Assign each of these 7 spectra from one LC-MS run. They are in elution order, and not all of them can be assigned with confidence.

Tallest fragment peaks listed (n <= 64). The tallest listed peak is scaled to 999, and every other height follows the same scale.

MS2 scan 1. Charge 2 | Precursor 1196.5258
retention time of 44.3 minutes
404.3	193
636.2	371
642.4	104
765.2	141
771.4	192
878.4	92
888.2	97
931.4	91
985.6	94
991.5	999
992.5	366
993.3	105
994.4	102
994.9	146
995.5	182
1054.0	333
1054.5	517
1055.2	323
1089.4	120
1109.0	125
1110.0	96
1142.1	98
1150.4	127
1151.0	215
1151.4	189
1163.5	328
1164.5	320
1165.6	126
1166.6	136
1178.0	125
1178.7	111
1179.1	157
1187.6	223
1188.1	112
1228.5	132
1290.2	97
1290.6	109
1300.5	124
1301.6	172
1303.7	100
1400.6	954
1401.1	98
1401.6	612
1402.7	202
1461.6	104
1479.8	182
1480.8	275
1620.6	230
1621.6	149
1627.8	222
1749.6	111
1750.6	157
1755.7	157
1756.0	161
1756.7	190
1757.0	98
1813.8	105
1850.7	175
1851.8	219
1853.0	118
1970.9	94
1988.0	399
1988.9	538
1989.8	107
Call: [TMTpro]-VHTEC[Carbamidomethyl]C[Carbamidomethyl]HGDLLEC[Carbamidomethyl]ADDR as its M+1 isotope (prob. 0.99)
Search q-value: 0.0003
Order taken from the database: G8-D9, C13-D16
Fragment ions: 404.3 [b1], 636.2 [y5], 642.4 [b3], 765.2 [y6], 771.4 [b4], 878.4 [y7], 931.4 [b5], 991.5 [y8], 992.5 [y8 isotope], 1089.4 [y9-NH3], 1109.0 [b16(2+)], 1163.5 [y10], 1228.5 [b7], 1300.5 [y11], 1400.6 [b9], 1620.6 [y13], 1621.6 [y13 isotope], 1749.6 [y14], 1756.0 [b12], 1850.7 [y15], 1851.8 [y15 isotope], 1988.0 [y16], 1988.9 [y16 isotope]

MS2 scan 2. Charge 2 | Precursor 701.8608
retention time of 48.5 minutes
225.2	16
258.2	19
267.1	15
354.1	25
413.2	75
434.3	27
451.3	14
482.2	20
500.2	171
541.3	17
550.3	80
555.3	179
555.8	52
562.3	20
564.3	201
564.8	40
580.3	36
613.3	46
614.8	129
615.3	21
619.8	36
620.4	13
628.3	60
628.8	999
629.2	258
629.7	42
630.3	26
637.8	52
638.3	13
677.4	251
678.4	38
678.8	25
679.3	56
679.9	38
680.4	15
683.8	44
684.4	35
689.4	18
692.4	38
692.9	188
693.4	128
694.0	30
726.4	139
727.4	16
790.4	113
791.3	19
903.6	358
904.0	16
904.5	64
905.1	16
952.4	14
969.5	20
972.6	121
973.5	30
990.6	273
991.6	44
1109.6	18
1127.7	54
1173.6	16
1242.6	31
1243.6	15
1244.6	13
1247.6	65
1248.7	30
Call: [TMTpro]-EQDLLSHEQ (prob. 0.99)
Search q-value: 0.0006
Order taken from the database: none
Fragment ions: 413.2 [y3], 434.3 [b1], 500.2 [y4], 555.3 [b7-H2O(2+)], 562.3 [b2], 564.3 [b7(2+)], 613.3 [y5], 628.8 [b8(2+)], 677.4 [b3], 678.4 [b3 isotope], 692.9 [p-H2O(2+)], 726.4 [y6], 727.4 [y6 isotope], 790.4 [b4], 791.3 [b4 isotope], 903.6 [b5], 969.5 [y8], 972.6 [b6-H2O], 990.6 [b6], 991.6 [b6 isotope], 1109.6 [b7-H2O], 1127.7 [b7]

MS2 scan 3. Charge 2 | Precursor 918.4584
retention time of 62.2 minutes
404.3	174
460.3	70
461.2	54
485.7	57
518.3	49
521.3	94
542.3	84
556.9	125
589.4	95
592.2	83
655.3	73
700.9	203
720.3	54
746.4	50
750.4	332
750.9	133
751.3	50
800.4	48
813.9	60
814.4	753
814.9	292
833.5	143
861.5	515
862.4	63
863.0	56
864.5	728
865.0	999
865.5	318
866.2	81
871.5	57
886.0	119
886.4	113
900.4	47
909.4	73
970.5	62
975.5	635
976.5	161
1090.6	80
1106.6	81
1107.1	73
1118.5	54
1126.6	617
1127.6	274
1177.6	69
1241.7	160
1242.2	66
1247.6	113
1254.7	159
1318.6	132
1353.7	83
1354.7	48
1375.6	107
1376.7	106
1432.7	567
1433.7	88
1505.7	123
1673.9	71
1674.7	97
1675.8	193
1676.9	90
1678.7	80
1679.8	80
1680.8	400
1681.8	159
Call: [TMTpro]-VGGPMDASVEEEGVR (prob. 0.99)
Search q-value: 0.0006
From protein: Cystatin-C (CST3, O19092)
Order taken from the database: P4-M5, A7-V9, G13-R15
Fragment ions: 404.3 [b1], 460.3 [y4], 518.3 [b3], 589.4 [y5], 746.4 [b5], 800.4 [y7-NH3], 833.5 [a6], 861.5 [b6], 862.4 [b6 isotope], 886.4 [y8-H2O], 909.4 [p-H2O(2+)], 975.5 [y9], 976.5 [y9 isotope], 1118.5 [b9], 1247.6 [b10], 1318.6 [y12], 1375.6 [y13], 1376.7 [b11], 1432.7 [y14], 1433.7 [y14 isotope], 1505.7 [b12]

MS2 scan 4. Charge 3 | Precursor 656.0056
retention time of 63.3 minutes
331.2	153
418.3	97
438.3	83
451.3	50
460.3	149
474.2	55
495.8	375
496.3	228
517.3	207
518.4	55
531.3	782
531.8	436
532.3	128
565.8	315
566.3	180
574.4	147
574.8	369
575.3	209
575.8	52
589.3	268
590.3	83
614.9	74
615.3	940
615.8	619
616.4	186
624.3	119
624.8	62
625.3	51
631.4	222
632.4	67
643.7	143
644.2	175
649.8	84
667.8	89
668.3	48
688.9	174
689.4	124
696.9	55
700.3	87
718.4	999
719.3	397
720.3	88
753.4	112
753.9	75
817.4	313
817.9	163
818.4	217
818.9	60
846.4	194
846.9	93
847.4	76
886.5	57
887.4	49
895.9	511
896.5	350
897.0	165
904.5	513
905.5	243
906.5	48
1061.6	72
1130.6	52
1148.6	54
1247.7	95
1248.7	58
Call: [TMTpro]-LVGGPM[Oxidation]DASVEEEGVR as its M+1 isotope (prob. 0.99)
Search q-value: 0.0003
From protein: Cystatin-C (CST3, O19092)
Order taken from the database: P5-A8
Fragment ions: 331.2 [y3], 418.3 [b1], 460.3 [y4], 517.3 [b2], 518.4 [b2 isotope], 531.3 [b8(2+)], 565.8 [b9-H2O(2+)], 574.4 [b3], 574.8 [b9(2+)], 589.3 [y5], 590.3 [y5 isotope], 615.3 [b10-H2O(2+)], 624.3 [b10(2+)], 631.4 [b4], 632.4 [b4 isotope], 649.8 [p-H2O(3+)], 667.8 [y12(2+)], 688.9 [b11(2+)], 700.3 [y6-H2O], 718.4 [y6], 719.3 [y6 isotope], 753.4 [b12(2+)], 817.4 [y7], 817.9 [b13(2+)], 846.4 [b14(2+)], 886.5 [y8-H2O], 895.9 [b15(2+)], 904.5 [y8], 905.5 [y8 isotope], 1061.6 [b8], 1130.6 [b9-H2O], 1148.6 [b9], 1247.7 [b10], 1248.7 [b10 isotope]

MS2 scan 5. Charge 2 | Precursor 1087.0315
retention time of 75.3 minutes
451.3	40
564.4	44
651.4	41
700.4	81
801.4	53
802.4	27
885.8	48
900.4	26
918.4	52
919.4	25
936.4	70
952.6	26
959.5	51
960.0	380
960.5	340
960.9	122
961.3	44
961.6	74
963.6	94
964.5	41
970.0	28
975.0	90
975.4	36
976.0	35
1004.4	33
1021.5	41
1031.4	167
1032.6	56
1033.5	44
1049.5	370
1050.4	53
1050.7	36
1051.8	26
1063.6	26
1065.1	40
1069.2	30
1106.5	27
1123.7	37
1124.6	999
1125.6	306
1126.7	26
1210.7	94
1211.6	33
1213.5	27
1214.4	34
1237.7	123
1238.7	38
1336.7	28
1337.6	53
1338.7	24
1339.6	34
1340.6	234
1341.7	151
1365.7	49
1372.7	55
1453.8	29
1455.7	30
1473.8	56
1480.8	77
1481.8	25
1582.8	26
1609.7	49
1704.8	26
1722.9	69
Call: YADLTEDQLPSC[Carbamidomethyl]ESLK[TMTpro] (prob. 0.90)
Order taken from the database: Y1-A2, D3-E6, P10-E13
Fragment ions: 451.3 [y1], 564.4 [y2], 651.4 [y3], 918.4 [b8-H2O], 936.4 [b8], 970.0 [y14(2+)], 1021.5 [a9], 1031.4 [b9-H2O], 1049.5 [b9], 1050.4 [b9 isotope], 1106.5 [y7-H2O], 1124.6 [y7], 1125.6 [y7 isotope], 1237.7 [y8], 1238.7 [y8 isotope], 1365.7 [y9], 1480.8 [y10], 1481.8 [y10 isotope], 1704.8 [b15-H2O], 1722.9 [b15]

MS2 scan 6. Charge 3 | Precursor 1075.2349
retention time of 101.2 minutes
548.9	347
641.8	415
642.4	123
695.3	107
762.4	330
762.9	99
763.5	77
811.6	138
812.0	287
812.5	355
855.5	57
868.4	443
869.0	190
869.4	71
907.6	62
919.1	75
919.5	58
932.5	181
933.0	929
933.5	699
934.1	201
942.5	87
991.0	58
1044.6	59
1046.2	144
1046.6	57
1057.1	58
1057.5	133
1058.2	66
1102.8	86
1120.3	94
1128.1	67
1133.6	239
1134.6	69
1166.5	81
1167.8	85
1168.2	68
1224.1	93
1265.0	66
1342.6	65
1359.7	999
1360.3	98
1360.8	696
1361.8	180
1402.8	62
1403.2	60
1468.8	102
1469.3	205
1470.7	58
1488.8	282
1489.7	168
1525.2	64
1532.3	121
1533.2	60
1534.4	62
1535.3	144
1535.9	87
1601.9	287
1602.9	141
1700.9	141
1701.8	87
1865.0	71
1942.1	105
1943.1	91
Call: [TMTpro]-DEK[TMTpro]N[Deamidated]ADLQVLEPEPELVYEDLR (prob. 0.75); else [TMTpro]-DEK[TMTpro]NADLQ[Deamidated]VLEPEPELVYEDLR (prob. 0.10); else anything else (prob. 0.15)
From protein: Polymeric immunoglobulin receptor (PIGR, F6WY82)
Fragment ions for the first candidate: 548.9 [b4(2+)], 641.8 [b6(2+)], 695.3 [y5], 762.4 [b8(2+)], 812.0 [b9(2+)], 868.4 [b10(2+)], 907.6 [y7], 933.0 [b11(2+)], 1046.2 [b13(2+)], 1133.6 [y9], 1134.6 [y9 isotope], 1167.8 [b5], 1342.6 [y11-NH3], 1359.7 [y11], 1468.8 [b20(2+)], 1470.7 [y12-H2O], 1488.8 [y12], 1489.7 [y12 isotope], 1525.2 [b21(2+)], 1601.9 [y13], 1602.9 [y13 isotope], 1700.9 [y14], 1701.8 [y14 isotope], 1865.0 [b11], 1942.1 [y16], 1943.1 [y16 isotope]

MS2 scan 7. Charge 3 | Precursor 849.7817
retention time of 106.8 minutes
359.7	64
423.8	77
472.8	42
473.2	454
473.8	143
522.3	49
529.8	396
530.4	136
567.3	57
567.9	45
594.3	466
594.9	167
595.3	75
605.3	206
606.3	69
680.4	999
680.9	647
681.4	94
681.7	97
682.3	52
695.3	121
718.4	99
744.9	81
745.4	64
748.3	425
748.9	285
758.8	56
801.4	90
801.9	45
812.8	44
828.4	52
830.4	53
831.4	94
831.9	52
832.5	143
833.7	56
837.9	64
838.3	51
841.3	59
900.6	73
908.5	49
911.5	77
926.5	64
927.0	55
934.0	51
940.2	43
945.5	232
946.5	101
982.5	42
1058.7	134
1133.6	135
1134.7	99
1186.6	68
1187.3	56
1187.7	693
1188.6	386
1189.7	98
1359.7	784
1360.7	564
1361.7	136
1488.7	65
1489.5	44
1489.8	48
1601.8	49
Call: [TMTpro]-NADLQVLEPEPELVYEDLR as its M+1 isotope (prob. 0.90)
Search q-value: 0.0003
From protein: Polymeric immunoglobulin receptor (PIGR, F6WY82)
Order taken from the database: N1-D3, Q5-V6, P9-E10, P11-V14, Y15-L18
Fragment ions: 473.2 [b2-NH3 or b6(2+)], 529.8 [b7(2+)], 567.3 [y9(2+)], 594.3 [b8(2+)], 605.3 [b3], 606.3 [b3 isotope], 680.4 [y11(2+)], 695.3 [y5], 718.4 [b4], 744.9 [y12(2+)], 801.4 [y13(2+)], 828.4 [b5-H2O], 926.5 [b14(2+)], 945.5 [b6], 946.5 [b6 isotope], 1058.7 [b7], 1133.6 [y9], 1134.7 [y9 isotope], 1186.6 [b18(2+)], 1187.7 [b8], 1188.6 [b8 isotope], 1359.7 [y11], 1360.7 [y11 isotope], 1488.7 [y12], 1489.5 [y12 isotope], 1601.8 [y13]

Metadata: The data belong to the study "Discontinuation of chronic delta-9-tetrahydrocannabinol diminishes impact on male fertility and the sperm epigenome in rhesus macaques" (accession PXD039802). Organism(s): Macaca mulatta. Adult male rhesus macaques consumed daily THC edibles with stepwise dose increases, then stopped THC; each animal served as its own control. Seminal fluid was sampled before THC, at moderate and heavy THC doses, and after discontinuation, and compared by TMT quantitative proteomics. Conditions of this sample: run type: fraction series; material: seminal fluid; mixed conditions: pre-THC, moderate THC, heavy THC and post-discontinuation samples plus pooled reference. The enzyme used for digestion was trypsin. Recorded on Orbitrap Fusion. Fragment tolerance: 0.5 m/z.